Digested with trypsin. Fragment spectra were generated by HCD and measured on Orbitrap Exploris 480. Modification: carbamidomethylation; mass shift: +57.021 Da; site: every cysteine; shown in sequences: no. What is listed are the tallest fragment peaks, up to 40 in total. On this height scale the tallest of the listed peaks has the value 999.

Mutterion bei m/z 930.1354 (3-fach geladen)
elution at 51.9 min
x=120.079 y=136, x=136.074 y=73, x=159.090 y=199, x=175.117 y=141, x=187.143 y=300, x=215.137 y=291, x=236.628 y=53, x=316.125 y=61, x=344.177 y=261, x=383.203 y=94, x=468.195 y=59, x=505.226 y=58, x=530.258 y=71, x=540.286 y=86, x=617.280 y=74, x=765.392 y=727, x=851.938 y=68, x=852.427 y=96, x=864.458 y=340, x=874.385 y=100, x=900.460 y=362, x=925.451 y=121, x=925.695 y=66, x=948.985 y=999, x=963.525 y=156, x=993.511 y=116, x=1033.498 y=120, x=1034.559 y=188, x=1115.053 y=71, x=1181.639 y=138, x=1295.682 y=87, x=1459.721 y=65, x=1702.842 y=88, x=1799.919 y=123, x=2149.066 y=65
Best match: TLEWSTSSPPPFYNFAVVPQIHDR (0.90)
Modified residues: none; Theoretical neutral mass: 2787.3657 Da; Precursor mass error: +6.7 ppm; Matched intensity: 85%; Backbone bonds with an ion: 15 of 23; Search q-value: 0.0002; Measured neutral mass: 2787.384 Da; Residues whose order the peaks leave open: T1-L2, T6-S8, P11-Y13, P19-Q20, I21-D23
Peak assignments: 175.117 (y_1+ +R); 540.286 (y_4+ +IHD); 765.392 (y_6+ +PQ); 383.203 (y_6++); 864.458 (y_7+ +V); 963.525 (y_8+ +V); 1034.559 (y_9+ +A); 1181.639 (y_10+ +F); 1295.682 (y_11+ +N); 1702.842 (y_14+ +PFY); 851.938 (y_14++); 1799.919 (y_15+ +P); 900.460 (y_15++); 948.985 (y_16++ +P); 215.137 (b_2+ +TL); 344.177 (b_3+ +E); 530.258 (b_4+ +W); 617.280 (b_5+ +S); 874.385 (b_8-H2O+); 187.143 (a_2+); 316.125 (int(EW)); 120.079 (F immonium); 136.074 (Y immonium); 159.090 (W immonium)